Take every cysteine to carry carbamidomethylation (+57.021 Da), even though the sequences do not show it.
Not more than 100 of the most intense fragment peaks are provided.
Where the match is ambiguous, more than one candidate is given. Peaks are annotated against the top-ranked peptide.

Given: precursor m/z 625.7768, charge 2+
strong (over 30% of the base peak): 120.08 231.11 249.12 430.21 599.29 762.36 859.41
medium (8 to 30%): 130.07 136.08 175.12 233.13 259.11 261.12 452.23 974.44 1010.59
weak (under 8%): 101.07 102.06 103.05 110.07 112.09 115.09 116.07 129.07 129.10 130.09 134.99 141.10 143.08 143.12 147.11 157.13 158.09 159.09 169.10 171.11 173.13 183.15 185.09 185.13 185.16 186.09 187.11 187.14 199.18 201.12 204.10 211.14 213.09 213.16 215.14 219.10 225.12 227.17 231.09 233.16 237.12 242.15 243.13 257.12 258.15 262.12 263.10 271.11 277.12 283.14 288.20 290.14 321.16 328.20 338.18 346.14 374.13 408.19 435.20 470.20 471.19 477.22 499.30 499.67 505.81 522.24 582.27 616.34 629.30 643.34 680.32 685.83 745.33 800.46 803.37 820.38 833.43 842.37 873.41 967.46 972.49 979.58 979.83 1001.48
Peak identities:
175.12,y1
338.18,y2
452.23,y3
599.29,y4
762.36,y5
859.41,y6
430.21,y6²⁺
974.44,y7
277.12,b2
158.09,y1-NH3
321.16,y2-NH3
435.20,y3-NH3
582.27,y4-NH3
745.33,y5-NH3
842.37,y6-NH3
259.11,b2-H2O
374.13,b3-H2O
471.19,b4-H2O
102.06,a1
249.12,a2
185.09,internal-DP-CO
213.09,internal-DP
233.13,internal-PY-CO
261.12,internal-PY
262.12,internal-FN
263.10,internal-FD
408.19,internal-PYF
522.24,internal-PYFN
112.09,R-NH3 immonium
120.08,F immonium
136.08,Y immonium
Candidate: EFDPYFNYR (confident)
Modifications: none
Theoretical neutral mass: 1249.5404 Da
Precursor mass error: -1.1 ppm
Share of listed intensity explained: 70%
Bond coverage: 7 of 8
Species: Homo sapiens
Measured neutral mass: 1249.539 Da
Stretches of unproven order: E1-F2

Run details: The sample derives from Homo sapiens. Experimental condition: method: Q Exactive, LC-MS/MS. Fragmented by HCD.